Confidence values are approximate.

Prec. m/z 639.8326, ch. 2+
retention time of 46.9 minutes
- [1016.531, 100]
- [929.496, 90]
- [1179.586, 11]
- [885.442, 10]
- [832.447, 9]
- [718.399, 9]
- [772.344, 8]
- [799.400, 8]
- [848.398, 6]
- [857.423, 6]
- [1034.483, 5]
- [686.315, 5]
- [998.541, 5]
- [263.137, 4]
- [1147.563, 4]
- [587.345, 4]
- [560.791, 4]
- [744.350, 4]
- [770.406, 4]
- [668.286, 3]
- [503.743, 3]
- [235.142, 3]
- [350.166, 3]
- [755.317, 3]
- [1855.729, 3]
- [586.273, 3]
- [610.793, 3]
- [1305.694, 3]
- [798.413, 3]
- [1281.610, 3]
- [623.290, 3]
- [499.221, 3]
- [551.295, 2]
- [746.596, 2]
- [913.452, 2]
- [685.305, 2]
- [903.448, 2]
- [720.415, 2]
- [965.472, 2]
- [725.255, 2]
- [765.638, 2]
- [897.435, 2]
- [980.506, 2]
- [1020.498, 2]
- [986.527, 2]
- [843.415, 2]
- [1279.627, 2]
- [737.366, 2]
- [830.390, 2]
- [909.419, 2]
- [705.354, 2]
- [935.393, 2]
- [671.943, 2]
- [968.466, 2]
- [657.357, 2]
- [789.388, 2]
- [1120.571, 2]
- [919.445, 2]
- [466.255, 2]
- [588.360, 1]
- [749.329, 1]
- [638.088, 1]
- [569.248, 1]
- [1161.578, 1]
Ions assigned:
| m/z | ion |
|---|---|
| 235.142 | a_2 |
| 263.137 | b_2 |
| 350.166 | b_3 |
| 718.399 | y_5 |
| 798.413 | internal PNMRWI |
| 830.390 | b_7-18 |
| 832.447 | y_6 |
| 848.398 | b_7 |
| 929.496 | y_7 |
| 1016.531 | y_8 |
| 1034.483 | b_8 |
| 1147.563 | b_9 |
| 1161.578 | y_9-18 |
| 1179.586 | y_9 |
Rank 1: VYSPNMRWII
Probability correct: 0.99
Mods: none; Molecular formula: C60H91N15O14S; Intensity explained: 64%; Backbone bonds with an ion: 8 of 9; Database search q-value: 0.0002; From protein: AMP deaminase 3 (AMPD3, Q01432); Protein positions: 462-471; Organism: Homo sapiens; Measured neutral mass: 1277.651 Da; Order not fixed by the main ion series: M6-R7

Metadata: Taxon: Homo sapiens. Sample conditions: material: pleural effusion cells; clinical group: epithelioid malignant pleural mesothelioma; extract: HLA class I peptides (W6/32 immunoprecipitation). These peptides were analyzed without prior protease digestion. Spectra from Bruker Daltonics timsTOF series.